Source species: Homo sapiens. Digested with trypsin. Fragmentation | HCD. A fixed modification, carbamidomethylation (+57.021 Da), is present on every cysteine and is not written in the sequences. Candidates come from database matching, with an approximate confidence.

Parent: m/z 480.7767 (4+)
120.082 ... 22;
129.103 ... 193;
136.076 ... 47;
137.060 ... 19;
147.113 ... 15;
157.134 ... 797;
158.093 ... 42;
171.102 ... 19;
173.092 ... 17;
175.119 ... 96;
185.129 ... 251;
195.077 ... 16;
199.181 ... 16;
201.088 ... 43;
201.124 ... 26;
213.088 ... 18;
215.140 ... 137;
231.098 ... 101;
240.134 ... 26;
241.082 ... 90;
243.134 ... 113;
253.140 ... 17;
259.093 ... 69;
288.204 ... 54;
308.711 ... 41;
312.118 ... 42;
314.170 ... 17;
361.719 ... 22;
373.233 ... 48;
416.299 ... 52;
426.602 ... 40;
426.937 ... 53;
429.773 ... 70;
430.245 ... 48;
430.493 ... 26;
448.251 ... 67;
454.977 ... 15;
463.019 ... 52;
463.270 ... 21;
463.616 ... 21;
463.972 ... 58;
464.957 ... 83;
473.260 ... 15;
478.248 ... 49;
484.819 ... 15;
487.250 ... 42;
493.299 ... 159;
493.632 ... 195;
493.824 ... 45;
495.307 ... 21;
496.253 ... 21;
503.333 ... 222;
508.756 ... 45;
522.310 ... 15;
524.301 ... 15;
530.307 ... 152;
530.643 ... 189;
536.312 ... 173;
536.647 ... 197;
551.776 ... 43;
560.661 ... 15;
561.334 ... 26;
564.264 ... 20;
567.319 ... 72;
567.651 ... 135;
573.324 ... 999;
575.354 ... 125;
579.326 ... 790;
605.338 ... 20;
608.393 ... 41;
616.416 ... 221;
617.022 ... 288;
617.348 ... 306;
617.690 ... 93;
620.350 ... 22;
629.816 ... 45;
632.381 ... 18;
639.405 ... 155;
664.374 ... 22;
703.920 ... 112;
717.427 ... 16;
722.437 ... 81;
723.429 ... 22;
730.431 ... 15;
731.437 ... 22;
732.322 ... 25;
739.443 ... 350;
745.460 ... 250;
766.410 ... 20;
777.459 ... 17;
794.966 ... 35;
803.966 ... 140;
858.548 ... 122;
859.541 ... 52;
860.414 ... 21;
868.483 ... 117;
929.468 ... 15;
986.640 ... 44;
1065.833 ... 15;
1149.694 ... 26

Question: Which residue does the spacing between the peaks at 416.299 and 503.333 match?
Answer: The difference is 87.034, which corresponds to serine (S), residue mass 87.032.

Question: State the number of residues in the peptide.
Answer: Number of residues: 16.

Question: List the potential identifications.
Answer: ALEEAEKYKLELSKLR
Conf.: 99%

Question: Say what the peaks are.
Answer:
m/z 157.13: a2
m/z 579.33: y14+++
m/z 739.44: y12++
m/z 617.02: y15+++
m/z 185.13: b2
m/z 745.46: y6
m/z 503.33: y4
m/z 616.42: y5
m/z 536.65: y13+++ M+1
m/z 493.63: y12+++ M+1
m/z 536.31: y13+++
m/z 493.30: y12+++
m/z 639.41: y10++
m/z 803.97: y13++
m/z 215.14: internal LE-CO
m/z 575.35: y9++
m/z 858.55: y7
m/z 868.48: y14++
m/z 243.13: internal LE
m/z 703.92: y11++
m/z 231.10: internal EE-CO
m/z 175.12: y1
m/z 241.08: internal EE-H2O
m/z 429.77: y7++
m/z 259.09: internal EE
m/z 288.20: y2
m/z 426.94: y10+++ M+1
m/z 416.30: y3
m/z 463.02: y15++++
m/z 373.23: y6++
m/z 136.08: Y immonium
m/z 493.82: y8++
m/z 986.64: y8
m/z 201.09: internal EA
m/z 158.09: y1-NH3
m/z 308.71: y5++
m/z 426.60: y10+++
m/z 794.97: y13-H2O++
m/z 1149.69: y9
m/z 201.12: internal LS
m/z 463.27: y15++++ M+1
m/z 173.09: internal EA-CO
m/z 314.17: b3
m/z 730.43: y12-H2O++
m/z 473.26: b12+++
m/z 484.82: y8-H2O++